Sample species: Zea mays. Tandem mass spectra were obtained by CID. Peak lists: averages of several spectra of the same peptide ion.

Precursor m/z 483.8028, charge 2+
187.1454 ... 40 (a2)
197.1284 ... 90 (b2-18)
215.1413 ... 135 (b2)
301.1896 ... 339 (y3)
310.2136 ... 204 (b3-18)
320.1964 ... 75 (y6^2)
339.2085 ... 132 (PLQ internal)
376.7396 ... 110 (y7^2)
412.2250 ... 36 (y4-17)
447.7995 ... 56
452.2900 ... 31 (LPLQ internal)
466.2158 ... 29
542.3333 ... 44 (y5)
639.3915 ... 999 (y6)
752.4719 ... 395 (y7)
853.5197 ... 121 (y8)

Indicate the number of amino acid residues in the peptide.
Its length is 9 residues.

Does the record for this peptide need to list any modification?
No modifications to list.

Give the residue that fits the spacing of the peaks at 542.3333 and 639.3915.
Peak-to-peak difference 97.0582; matches proline (P), residue mass 97.0528.

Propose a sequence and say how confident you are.
LTLPLQPGK, secure

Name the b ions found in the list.
b2.

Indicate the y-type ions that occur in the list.
y3, y5, y6, y7 and y8.

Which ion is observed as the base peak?
It is y6 at m/z 639.3915: the last 6 residues (PLQPGK), charge 1+.

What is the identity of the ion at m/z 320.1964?
The peak at m/z 320.1964 comes from y6^2, that is, the last 6 residues (PLQPGK), charge 2+.